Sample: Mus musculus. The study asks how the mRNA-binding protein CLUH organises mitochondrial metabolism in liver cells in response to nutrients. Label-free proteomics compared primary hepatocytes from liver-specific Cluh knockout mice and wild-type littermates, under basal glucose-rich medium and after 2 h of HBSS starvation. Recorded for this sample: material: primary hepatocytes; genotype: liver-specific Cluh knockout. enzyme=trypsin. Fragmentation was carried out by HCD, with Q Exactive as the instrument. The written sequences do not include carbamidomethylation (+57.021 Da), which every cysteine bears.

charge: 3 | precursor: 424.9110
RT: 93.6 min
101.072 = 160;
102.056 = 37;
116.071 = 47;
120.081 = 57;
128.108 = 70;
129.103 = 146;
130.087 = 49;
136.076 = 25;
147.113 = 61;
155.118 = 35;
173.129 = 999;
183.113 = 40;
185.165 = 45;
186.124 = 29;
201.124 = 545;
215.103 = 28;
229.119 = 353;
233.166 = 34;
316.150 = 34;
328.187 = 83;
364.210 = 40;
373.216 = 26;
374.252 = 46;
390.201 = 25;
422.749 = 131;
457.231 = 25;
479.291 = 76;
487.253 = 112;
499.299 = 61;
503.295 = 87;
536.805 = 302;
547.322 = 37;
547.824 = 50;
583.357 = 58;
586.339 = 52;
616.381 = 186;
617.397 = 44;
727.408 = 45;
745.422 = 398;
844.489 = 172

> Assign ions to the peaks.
{"147.113": "y1", "374.252": "y3", "503.295": "y4", "616.381": "y5", "745.422": "y6", "373.216": "y6++", "844.489": "y7", "422.749": "y7++", "479.291": "y8++", "536.805": "y9++", "586.339": "y10++", "201.124": "b2", "316.150": "b3", "129.103": "y1-H2O", "130.087": "y1-NH3", "727.408": "y6-H2O", "364.210": "y6-H2O++", "183.113": "b2-H2O", "173.129": "a2", "215.103": "VD internal", "229.119": "DL internal", "328.187": "VDL internal", "457.231": "DLVE internal", "102.056": "immonium E"}

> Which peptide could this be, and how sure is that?
TVDLVELERAK
Confidence: 0.99

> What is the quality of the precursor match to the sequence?
Theoretical m/z = 424.9101, thus error = +2.1 ppm.

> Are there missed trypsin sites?
The enzyme failed to cut after R9, giving a count of 1.